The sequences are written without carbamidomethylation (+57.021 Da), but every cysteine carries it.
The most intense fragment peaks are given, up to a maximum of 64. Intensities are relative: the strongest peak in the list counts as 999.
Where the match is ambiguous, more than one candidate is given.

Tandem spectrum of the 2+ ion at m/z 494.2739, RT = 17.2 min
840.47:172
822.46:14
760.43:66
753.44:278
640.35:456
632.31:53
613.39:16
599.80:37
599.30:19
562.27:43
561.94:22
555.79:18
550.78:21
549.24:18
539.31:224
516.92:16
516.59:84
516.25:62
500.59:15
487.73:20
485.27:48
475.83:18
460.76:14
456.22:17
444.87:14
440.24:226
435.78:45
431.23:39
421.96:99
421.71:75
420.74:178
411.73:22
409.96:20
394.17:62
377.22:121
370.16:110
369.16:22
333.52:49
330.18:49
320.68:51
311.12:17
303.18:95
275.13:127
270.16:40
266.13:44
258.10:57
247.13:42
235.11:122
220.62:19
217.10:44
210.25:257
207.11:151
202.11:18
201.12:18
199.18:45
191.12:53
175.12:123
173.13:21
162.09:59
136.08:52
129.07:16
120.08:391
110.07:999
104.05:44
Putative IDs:
- FSLTVHQR: firm, 99%
Modified residues: none; Theoretical neutral mass: 986.5298 Da; Organism: Homo sapiens; Neutral mass: 986.533 Da; Residues whose order the peaks leave open: none
Ions assigned: H immonium at 110.07; y_5 at 640.35; F immonium at 120.08; y_6 at 753.44; y_3 at 440.24; y_4 at 539.31; y_7^2+ at 420.74; y_7 at 840.47; a_2 at 207.11; y_1 at 175.12; b_2 at 235.11; y_6^2+ at 377.22; y_2 at 303.18; y_5^2+ at 320.68; b_3-18 at 330.18; p-18^2+ at 485.27; int HQ at 266.13; b_2-18 at 217.10; y_4^2+ at 270.16; b_4-18 at 431.23; y_7-18^2+ at 411.73; int SL-28 at 173.13; int SL at 201.12; y_7-18 at 822.46

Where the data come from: The biological material was derived from Homo sapiens. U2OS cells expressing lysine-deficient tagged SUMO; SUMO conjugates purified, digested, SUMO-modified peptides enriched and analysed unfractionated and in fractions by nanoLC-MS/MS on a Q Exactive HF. Recorded for this sample: strain: U2OS; material: cells; method: Q Exactive HF; fraction: F5. Protease: trypsin. Fragmented by HCD.